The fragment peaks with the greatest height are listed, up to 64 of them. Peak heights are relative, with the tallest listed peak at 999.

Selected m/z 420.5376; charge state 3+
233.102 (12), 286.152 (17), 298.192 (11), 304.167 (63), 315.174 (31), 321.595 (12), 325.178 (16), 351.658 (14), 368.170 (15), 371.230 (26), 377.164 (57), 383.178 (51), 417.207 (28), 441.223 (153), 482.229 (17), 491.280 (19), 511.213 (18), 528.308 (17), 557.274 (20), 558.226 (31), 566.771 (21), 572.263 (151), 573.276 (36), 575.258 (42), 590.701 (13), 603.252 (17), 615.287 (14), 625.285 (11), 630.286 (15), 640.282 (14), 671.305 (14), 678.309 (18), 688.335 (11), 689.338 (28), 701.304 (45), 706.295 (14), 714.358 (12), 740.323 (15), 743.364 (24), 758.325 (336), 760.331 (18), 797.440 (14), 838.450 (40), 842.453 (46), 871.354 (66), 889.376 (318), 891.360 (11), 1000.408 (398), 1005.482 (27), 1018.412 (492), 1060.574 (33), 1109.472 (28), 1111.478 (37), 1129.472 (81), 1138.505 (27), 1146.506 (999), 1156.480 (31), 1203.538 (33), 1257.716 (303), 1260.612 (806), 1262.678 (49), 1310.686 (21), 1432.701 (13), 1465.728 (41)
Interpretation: IKEMGEMHRE
Assignment confidence: 99%
Chemical formula: C51H86N16O17S2; Monoisotopic mass: 1258.5798 Da; Explained intensity: 60%; Backbone bonds with an ion: 8 of 9; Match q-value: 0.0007; Protein match: Epithelial cell adhesion molecule (EPCAM, P16422); Organism: Homo sapiens; Stretches of unproven order: R9-E10
Fragment assignments: 286.152 is y2-H2O, 304.167 is y2, 371.230 is b3, 441.223 is y3, 572.263 is y4, 573.276 is y4 M+1, 671.305 is b6-NH3, 688.335 is b6, 701.304 is y5, 740.323 is y6-H2O, 758.325 is y6, 871.354 is y7-H2O, 889.376 is y7, 1000.408 is y8-H2O, 1018.412 is y8, 1129.472 is y9-NH3, 1146.506 is y9

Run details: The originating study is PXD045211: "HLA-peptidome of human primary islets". Sample origin: Homo sapiens. Experimental condition: material: pancreatic islets; clinical group: non-diabetic donor; treatment: none (untreated); extract: HLA class I-bound peptides (W6/32 immunoprecipitation). No protease digestion was performed before the peptides were measured. Which instrument? timsTOF SCP.